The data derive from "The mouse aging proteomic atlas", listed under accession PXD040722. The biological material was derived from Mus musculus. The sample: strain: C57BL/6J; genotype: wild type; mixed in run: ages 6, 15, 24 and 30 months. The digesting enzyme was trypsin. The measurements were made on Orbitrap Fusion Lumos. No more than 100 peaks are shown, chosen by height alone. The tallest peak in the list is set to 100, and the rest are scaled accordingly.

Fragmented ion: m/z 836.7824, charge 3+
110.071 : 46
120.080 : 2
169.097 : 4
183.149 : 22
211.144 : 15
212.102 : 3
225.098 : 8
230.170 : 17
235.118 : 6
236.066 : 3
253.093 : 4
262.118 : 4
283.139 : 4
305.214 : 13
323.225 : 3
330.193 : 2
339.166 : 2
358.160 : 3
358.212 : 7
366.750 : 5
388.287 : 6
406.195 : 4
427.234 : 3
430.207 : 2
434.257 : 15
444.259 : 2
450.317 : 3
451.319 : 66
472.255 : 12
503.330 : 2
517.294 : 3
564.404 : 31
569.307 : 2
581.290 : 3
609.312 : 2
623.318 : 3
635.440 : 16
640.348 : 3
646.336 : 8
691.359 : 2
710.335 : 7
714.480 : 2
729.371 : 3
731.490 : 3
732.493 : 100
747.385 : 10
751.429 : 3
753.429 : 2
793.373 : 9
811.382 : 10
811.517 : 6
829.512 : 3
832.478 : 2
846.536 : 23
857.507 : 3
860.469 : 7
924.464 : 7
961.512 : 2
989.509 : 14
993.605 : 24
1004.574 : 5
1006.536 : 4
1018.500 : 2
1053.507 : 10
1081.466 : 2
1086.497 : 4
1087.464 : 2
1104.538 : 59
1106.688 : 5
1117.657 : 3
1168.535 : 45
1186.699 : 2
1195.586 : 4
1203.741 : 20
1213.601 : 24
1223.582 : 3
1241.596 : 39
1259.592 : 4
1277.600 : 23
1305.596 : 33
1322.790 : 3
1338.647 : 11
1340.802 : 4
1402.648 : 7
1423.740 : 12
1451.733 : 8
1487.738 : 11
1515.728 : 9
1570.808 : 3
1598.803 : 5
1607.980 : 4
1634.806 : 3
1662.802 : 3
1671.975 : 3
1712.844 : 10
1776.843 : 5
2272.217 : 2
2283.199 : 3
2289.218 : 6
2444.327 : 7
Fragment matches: [(732.493, "y4"), (451.319, "y1"), (1104.538, "b7-CH4SO"), (110.071, "imm(H)"), (1168.535, "b7"), (1241.596, "b8-CH4SO"), (1305.596, "b8"), (564.404, "y2"), (993.605, "y6"), (1277.600, "a8"), (846.536, "y5"), (183.149, "int(PI-CO)"), (1203.741, "y8"), (635.440, "y3"), (434.257, "b1"), (211.144, "int(PI)"), (989.509, "b6-CH4SO"), (305.214, "cleaved tag"), (472.255, "int(PIFN)"), (1338.647, "b9-CH4SO"), (1487.738, "a10"), (1053.507, "b6"), (811.382, "b4"), (1712.844, "b12-CH4SO"), (747.385, "b4-CH4SO"), (793.373, "b4-H2O"), (1515.728, "b10"), (646.336, "b3-CH4SO"), (225.098, "int(DH-CO)"), (1451.733, "b10-CH4SO"), (924.464, "b5"), (860.469, "b5-CH4SO"), (710.335, "b3"), (358.212, "int(PIF)"), (1402.648, "b9"), (235.118, "int(HP)"), (366.750, "y4^2"), (1776.843, "b12"), (1598.803, "b11-CH4SO"), (1106.688, "y7"), (1340.802, "y9"), (169.097, "int(PA)"), (283.139, "int(NPA)"), (262.118, "int(FN)"), (253.093, "int(DH)"), (829.512, "y5-NH3"), (1662.802, "b11"), (640.348, "int(PIFNPA)"), (517.294, "b2-CH4SO"), (212.102, "int(NP)"), (358.160, "int(LED)"), (581.290, "b2"), (1634.806, "a11"), (430.207, "int(FNPA)"), (714.480, "y4-H2O"), (120.080, "imm(F)"), (569.307, "int(PIFNP)")]
Top candidate: [TMTpro]-EM[Oxidation]ETLEDHPIFNPAIK[TMTpro] - confident
Modified residues: a TMTpro tag on the N-terminus, oxidation on M2 and a TMTpro tag on K16
Elemental formula: C100[13C]14H180N22[15N]4O34S
Share of listed intensity explained: 82%
Backbone bonds with an ion: 15 of 15
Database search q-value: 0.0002
Source protein: ATP-dependent RNA helicase DHX29 (Dhx29, Q6PGC1)
Position in protein: 301-316
Species: Mus musculus
Observed mass: 2507.325 Da
Order taken from the database: none